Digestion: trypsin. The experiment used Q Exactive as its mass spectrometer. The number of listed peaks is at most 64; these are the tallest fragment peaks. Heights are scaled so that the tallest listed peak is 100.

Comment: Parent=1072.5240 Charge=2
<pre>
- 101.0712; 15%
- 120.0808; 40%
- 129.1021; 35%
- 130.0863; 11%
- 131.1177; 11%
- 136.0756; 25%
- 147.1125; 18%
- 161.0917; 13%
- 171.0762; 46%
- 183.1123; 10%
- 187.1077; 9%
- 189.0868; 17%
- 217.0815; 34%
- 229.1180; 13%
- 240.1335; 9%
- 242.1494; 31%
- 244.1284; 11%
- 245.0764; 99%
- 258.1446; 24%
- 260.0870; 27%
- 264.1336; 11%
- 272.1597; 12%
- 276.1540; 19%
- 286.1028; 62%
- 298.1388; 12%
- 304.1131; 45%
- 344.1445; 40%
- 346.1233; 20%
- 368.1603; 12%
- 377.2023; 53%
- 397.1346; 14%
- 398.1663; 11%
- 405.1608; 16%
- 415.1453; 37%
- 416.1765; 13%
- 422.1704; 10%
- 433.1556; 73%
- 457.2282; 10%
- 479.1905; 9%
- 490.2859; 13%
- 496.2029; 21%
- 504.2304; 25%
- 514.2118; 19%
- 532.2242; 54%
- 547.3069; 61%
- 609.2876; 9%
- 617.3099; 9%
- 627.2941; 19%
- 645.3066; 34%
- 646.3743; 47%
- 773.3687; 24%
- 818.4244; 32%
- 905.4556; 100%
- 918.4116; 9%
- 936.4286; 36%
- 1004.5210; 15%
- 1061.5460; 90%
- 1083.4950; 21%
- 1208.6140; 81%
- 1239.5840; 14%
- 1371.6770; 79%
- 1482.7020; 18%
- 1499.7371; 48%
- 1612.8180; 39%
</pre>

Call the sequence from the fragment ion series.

From precursor m/z 1072.5240 and charge 2+, the neutral mass comes to 2143.033 Da.

Take water plus a proton (19.018) as the start and read the y series from the C-terminus:
y1 147.1125: +128.0947 = K
y2 276.1540: +129.0415 = E
y3 377.2023: +101.0483 = T
y4 490.2859: +113.0836 = L/I
y5 547.3069: +57.0210 = G
y6 646.3743: +99.0674 = V
y8 818.4244: +172.0501 = tentatively D + G, order unknown
y9 905.4556: +87.0312 = S
y10 1004.5210: +99.0654 = V
y11 1061.5460: +57.0250 = G
y12 1208.6140: +147.0680 = F
y13 1371.6770: +163.0630 = Y
y14 1499.7371: +128.0601 = Q
y15 1612.8180: +113.0809 = L/I
Spacing between the final y ion and MH+: 531.22 = a gap, left open

b series, read from the N-terminus, starting from a proton (1.007):
b2 189.0868: +188.0795 = tentatively G + M, or S + T, order unknown
b3 304.1131: +115.0263 = D
b4 433.1556: +129.0425 = E
b5 532.2242: +99.0686 = V
b6 645.3066: +113.0824 = L/I
b7 773.3687: +128.0621 = Q
b8 936.4286: +163.0599 = Y
b9 1083.4950: +147.0664 = F
b? 1239.5840: +156.0890 = tentatively R, or G + V, order unknown

The steps fix {188.0795}DEVLQYFGVS{172.0501}VGLTEK, where a mass stands for residues that they leave open. Leu and Ile weigh the same, so both are written L.

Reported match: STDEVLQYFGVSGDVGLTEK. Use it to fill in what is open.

- ST: calculated 188.080, observed 188.0795
- GD: calculated 172.048, observed 172.0501
Calculated mass 2143.032 Da; observed 2143.033 Da.

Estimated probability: 99%
Peak identities: 101.0712 (imm Q) | 120.0808 (imm F) | 129.1021 (y1-H2O) | 130.0863 (y1-NH3) | 136.0756 (imm Y) | 147.1125 (y1) | 161.0917 (a2) | 171.0762 (b2-H2O) | 187.1077 (VS internal) | 189.0868 (b2) | 217.0815 (TD internal) | 229.1180 (EV internal) | 242.1494 (LQ internal) | 244.1284 (GVS internal) | 245.0764 (DE internal) | 258.1446 (y2-H2O) | 260.0870 (SGD internal) | 272.1597 (GLT internal) | 276.1540 (y2) | 286.1028 (b3-H2O) | 304.1131 (b3) | 344.1445 (DEV internal) | 346.1233 (TDE internal) | 368.1603 (YFG internal) | 377.2023 (y3) | 405.1608 (a4) | 415.1453 (b4-H2O) | 433.1556 (b4) | 457.2282 (DEVL internal) | 490.2859 (y4) | 504.2304 (a5) | 514.2118 (b5-H2O) | 532.2242 (b5) | 547.3069 (y5) | 617.3099 (a6) | 627.2941 (b6-H2O) | 645.3066 (b6) | 646.3743 (y6) | 773.3687 (b7) | 818.4244 (y8) | 905.4556 (y9) | 918.4116 (b8-H2O) | 936.4286 (b8) | 1004.5210 (y10) | 1061.5460 (y11) | 1083.4950 (b9) | 1208.6140 (y12) | 1239.5840 (b11) | 1371.6770 (y13) | 1482.7020 (y14-NH3) | 1499.7371 (y14) | 1612.8180 (y15)